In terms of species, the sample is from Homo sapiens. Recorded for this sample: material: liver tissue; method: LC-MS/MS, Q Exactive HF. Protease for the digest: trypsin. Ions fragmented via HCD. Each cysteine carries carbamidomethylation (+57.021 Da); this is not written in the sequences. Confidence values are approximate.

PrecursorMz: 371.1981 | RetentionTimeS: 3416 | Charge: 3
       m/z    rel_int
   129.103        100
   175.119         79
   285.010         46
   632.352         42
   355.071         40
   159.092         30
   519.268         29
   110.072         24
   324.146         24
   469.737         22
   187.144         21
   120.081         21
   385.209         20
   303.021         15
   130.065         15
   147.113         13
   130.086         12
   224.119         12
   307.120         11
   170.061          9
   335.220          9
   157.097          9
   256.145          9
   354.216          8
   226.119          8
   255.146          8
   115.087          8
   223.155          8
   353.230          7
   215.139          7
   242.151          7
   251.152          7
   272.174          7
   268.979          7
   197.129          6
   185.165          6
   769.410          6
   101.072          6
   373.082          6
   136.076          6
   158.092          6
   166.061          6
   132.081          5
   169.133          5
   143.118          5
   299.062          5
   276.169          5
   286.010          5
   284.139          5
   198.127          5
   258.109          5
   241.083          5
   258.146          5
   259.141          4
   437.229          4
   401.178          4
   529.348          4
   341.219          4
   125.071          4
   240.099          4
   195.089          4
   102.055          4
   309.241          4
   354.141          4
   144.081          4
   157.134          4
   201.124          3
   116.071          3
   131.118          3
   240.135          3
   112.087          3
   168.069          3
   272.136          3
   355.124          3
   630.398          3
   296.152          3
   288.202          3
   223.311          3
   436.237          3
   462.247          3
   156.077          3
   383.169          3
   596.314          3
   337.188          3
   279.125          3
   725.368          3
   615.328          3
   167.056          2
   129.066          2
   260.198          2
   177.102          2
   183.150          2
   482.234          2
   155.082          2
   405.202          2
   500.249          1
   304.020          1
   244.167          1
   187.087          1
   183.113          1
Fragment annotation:
175.119	y1
276.169	y2
462.247	y3
519.268	y4
632.352	y5
769.410	y6
385.209	y6++
157.097	b2
158.092	y1-NH3
259.141	y2-NH3
615.328	y5-NH3
469.737	y7-NH3++
129.103	a2
223.155	internal HL-CO
251.152	internal HL
296.152	internal WH-CO
324.146	internal WH
437.229	internal WHL
110.072	Imm-H
112.087	Imm-R-NH3
159.092	Imm-W
Possible peptides: {"GVWHLGWTR": "99%"}
Molecular formula: C53H74N16O11
Monoisotopic mass: 1110.5723 Da
Precursor mass error: +0.2 ppm
Intensity explained: 46%
Source protein: Interferon-induced helicase C domain-containing protein 1 (IFIH1, Q9BYX4)
Location: 69-77
Taxon: Homo sapiens
Stretches of unproven order: G1-V2